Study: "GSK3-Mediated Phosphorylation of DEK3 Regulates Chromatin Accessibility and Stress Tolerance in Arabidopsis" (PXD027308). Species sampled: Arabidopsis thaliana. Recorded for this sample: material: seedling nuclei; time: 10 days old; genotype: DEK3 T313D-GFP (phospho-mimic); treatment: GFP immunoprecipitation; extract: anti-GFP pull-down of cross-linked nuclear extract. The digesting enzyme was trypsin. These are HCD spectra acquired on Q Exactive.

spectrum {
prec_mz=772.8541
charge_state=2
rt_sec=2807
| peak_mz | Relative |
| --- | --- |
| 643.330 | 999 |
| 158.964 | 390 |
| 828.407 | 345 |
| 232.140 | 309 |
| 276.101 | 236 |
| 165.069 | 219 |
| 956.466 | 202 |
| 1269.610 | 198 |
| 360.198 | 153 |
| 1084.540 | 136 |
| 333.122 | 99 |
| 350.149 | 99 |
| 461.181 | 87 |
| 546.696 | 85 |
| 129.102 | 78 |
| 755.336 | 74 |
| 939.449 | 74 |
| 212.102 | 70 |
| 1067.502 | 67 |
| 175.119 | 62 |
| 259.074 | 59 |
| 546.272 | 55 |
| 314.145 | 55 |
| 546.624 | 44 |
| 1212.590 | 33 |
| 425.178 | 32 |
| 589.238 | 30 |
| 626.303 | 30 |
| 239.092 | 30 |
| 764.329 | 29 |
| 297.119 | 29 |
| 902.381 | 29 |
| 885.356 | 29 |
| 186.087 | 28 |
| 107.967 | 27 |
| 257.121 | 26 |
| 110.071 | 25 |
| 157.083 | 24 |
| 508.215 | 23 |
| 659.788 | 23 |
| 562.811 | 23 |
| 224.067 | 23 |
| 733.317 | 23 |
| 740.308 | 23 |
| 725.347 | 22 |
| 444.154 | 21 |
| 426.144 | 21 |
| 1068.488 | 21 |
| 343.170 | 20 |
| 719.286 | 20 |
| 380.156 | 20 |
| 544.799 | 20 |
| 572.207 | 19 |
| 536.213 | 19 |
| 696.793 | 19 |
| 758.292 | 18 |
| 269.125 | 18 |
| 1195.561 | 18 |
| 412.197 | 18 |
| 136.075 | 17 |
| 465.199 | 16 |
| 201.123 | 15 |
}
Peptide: M[Oxidation]QGQQQGQPWQGR [firm, 99%]
Modified residues: oxidation on M1
Formula: C63H97N23O21S
Monoisotopic mass: 1543.6950 Da
Mass error: -0.9 ppm
Matched intensity: 66%
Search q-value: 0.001
Observed mass: 1543.694 Da
Residues whose order the peaks leave open: M1-Q2, G7-Q8
Annotated peaks: [(175.12, "y(1) +R"), (232.14, "y(2) +G"), (360.20, "y(3) +Q"), (546.27, "y(4) +W"), (643.33, "y(5) +P"), (828.41, "y(7) +GQ"), (956.47, "y(8) +Q"), (1212.59, "y(10) +QQ"), (1269.61, "y(11) +G"), (276.10, "b(2) +M[Oxidation]Q"), (333.12, "b(3) +G"), (461.18, "b(4) +Q"), (589.24, "b(5) +Q"), (902.38, "b(8) +QGQ"), (343.17, "y(3)-NH3"), (626.30, "y(5)-NH3"), (939.45, "y(8)-NH3"), (1067.50, "y(9)-NH3"), (1195.56, "y(10)-NH3"), (212.10, "b(2)-CH4SO"), (259.07, "b(2)-NH3"), (269.13, "b(3)-CH4SO"), (444.15, "b(4)-NH3"), (572.21, "b(5)-NH3"), (885.36, "b(8)-NH3"), (186.09, "QG internal"), (314.15, "QGQ internal"), (412.20, "QPW internal")]